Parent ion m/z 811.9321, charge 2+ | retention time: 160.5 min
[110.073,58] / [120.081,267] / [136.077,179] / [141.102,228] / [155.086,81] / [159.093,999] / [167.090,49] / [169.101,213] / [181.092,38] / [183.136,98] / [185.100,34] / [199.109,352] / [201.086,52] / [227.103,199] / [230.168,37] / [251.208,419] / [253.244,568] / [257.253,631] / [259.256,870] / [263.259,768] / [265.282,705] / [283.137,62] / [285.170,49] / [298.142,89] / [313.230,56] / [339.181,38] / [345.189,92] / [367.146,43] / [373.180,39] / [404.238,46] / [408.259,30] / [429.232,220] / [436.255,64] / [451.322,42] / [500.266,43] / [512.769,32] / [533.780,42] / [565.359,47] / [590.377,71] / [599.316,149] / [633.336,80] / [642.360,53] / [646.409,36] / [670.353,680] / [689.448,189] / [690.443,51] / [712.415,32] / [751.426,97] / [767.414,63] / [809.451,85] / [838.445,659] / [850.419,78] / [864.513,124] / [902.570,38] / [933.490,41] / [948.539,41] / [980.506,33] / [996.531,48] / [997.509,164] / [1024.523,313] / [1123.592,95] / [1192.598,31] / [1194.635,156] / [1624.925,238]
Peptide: (tmtpro)-MYAPAWVAPEAL
Confidence: 99%
Modified residues: a TMTpro tag on the N-terminus
Theoretical neutral mass: 1621.8499 Da
Precursor mass error: -0.2 ppm
Share of listed intensity explained: 33%
Cleavages seen: 8 of 11
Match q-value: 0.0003
Organism: Cricetulus griseus
Measured neutral mass: 1621.850 Da
Peak annotations: immonium Y at 136.077, immonium W at 159.093, int(APE) at 298.142, a1 at 408.259, y4 at 429.232, b1 at 436.255, y5 at 500.266, b2 at 599.316, a3 at 642.360, b3 at 670.353, b4 at 767.414, b5 at 838.445, a6 at 996.531, b6 at 1024.523, b7 at 1123.592, b8 at 1194.635

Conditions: The sample originates from Cricetulus griseus. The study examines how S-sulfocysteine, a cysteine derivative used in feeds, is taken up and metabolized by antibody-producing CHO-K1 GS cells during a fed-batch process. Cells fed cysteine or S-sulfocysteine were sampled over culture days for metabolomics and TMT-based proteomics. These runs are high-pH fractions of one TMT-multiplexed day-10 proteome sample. Sample conditions: run type: fraction series; strain: CHO-K1 GS; material: cells; extract: tryptic peptides, high pH reversed-phase fraction; fraction: fraction 3. For digestion, trypsin was used. Instrument: timsTOF Pro.